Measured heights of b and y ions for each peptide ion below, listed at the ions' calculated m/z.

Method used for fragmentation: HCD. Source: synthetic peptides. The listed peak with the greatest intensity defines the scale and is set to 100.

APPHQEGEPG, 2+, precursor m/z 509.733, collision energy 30
169.097 5 b2
173.092 100 y2
403.209 2 b4
423.691 3 b8^2+
472.217 2 b9^2+
474.215 1 y9^2+
531.267 3 b5
660.310 3 b6
717.331 4 b7
846.374 55 b8
850.369 7 y8

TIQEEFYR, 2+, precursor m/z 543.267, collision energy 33
175.119 16 y1
215.139 14 b2
338.182 15 y2
343.198 3 b3
485.251 20 y3
614.293 24 y4
743.336 41 y5
871.394 100 y6
984.479 3 y7

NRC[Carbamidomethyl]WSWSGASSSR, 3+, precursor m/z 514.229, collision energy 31
175.119 15 y1
216.095 6 b3^2+
254.130 4 y5^2+
262.151 4 y2
271.151 5 b2
309.134 1 b4^2+
326.156 4 y7^2+
349.183 12 y3
352.650 4 b5^2+
419.196 3 y8^2+
431.182 7 b3
436.215 56 y4
445.690 2 b6^2+
507.252 28 y5
564.274 91 y6
617.261 18 b4
651.306 100 y7
704.293 56 b5
837.385 17 y8
890.373 15 b6
924.417 4 y9
977.405 3 b7
1034.426 4 b8

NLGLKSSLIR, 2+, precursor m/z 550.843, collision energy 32
175.119 20 y1
228.134 51 b2
285.156 46 b3
288.203 2 y2
352.227 10 y6^2+
398.240 8 b4
401.287 2 y3
408.769 6 y7^2+
437.279 67 y8^2+
488.319 11 y4
493.821 38 y9^2+
526.335 1 b5
575.351 65 y5
613.367 2 b6
703.446 59 y6
813.483 2 b8
816.530 19 y7
873.552 100 y8
926.567 3 b9
986.636 2 y9

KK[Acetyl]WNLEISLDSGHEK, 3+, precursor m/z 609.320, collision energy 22
147.113 7 y1
356.711 9 b5^2+
393.193 7 y7^2+
421.232 62 b6^2+
436.709 34 y8^2+
477.774 19 b7^2+
493.251 39 y9^2+
521.290 27 b8^2+
557.268 26 y5
599.330 18 b4
672.295 64 y6
712.414 25 b5
764.376 100 y13^2+
775.902 20 b13^2+
785.379 42 y7
840.423 18 b14^2+
841.457 93 b6
849.428 31 y14^2+
872.411 99 y8
954.541 30 b7
985.495 49 y9
1041.573 9 b8
1114.537 7 y10

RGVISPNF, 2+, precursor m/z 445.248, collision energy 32
166.086 30 y1
257.161 1 b5^2+
280.129 4 y2
313.198 8 b3
377.182 8 y3
426.282 28 b4
464.214 1 y4
513.314 100 b5
610.367 1 b6
724.410 38 b7

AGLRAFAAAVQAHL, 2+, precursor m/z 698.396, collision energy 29
132.102 5 y1
242.150 2 b3
269.161 97 y2
340.198 30 y3
379.719 4 b8^2+
398.251 5 b4
415.238 17 b9^2+
464.772 18 b10^2+
468.257 15 y4
528.801 14 b11^2+
564.320 15 b12^2+
567.325 9 y5
616.357 4 b6
632.849 75 b13^2+
634.367 1 y12^2+
638.362 5 y6
662.878 1 y13^2+
687.394 6 b7
709.399 3 y7
758.431 10 b8
780.436 4 y8
829.468 30 b9
927.505 3 y9
928.536 34 b10
998.542 3 y10
1056.595 38 b11
1127.632 100 b12

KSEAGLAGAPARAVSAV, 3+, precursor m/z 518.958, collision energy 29
118.086 30 y1
189.123 14 y2
276.155 5 y3
293.663 2 b6^2+
329.182 12 b7^2+
357.693 13 b8^2+
385.730 52 y8^2+
393.211 3 b9^2+
416.214 2 b4
421.248 1 y9^2+
473.235 8 b5
555.307 2 b12^2+
586.320 26 b6
590.825 5 b13^2+
602.362 2 y6
640.359 26 b14^2+
657.357 9 b7
670.370 2 y15^2+
673.399 6 y7
683.875 37 b15^2+
714.378 61 b8
719.394 60 b16^2+
770.452 100 y8
785.415 27 b9
841.489 2 y9
898.510 8 y10
969.548 1 y11

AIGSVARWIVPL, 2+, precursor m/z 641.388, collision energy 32
185.128 6 b2
229.155 100 y2
242.150 1 b3
328.223 5 y3
421.238 2 b8^2+
655.389 3 b7
841.468 8 b8
854.525 4 y7
953.593 4 y8
954.552 18 b9
1040.625 1 y9
1053.620 58 b10
1097.647 11 y10